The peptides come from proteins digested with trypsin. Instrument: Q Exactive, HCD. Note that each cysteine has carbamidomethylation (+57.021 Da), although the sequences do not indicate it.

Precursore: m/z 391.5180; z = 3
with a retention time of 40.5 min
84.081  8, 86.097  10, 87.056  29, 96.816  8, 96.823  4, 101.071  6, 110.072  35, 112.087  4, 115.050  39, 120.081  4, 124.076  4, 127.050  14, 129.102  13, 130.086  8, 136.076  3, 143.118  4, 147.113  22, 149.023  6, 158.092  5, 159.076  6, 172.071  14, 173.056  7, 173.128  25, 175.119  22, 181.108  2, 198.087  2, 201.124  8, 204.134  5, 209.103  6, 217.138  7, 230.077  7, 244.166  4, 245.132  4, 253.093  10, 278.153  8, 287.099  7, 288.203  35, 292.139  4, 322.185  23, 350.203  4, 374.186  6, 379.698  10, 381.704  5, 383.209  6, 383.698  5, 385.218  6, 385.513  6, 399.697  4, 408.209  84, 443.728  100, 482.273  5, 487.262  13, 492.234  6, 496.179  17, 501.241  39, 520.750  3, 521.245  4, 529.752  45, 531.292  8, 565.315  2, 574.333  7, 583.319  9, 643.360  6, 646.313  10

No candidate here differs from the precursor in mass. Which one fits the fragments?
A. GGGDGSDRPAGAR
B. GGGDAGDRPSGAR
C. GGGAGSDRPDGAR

B, i.e. GGGDAGDRPSGAR. A count of matched b and y ions gives 7 for A, 12 for B and 5 for C.

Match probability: 0.99
Annotation: a2+ = 87.056 | immonium R-NH3 = 112.087 | b2+ = 115.050 | y1-NH3+ = 158.092 | b3+ = 172.071 | internal GD = 173.056 | y1+ = 175.119 | internal GGD = 230.077 | b4+ = 287.099 | y6++ = 322.185 | y7++ = 379.698 | precursor-H2O+++ = 385.513 | y8-NH3++ = 399.697 | y8++ = 408.209 | y9++ = 443.728 | y5+ = 487.262 | y10-H2O++ = 492.234 | y10++ = 501.241 | y11-H2O++ = 520.750 | y11++ = 529.752 | y6+ = 643.360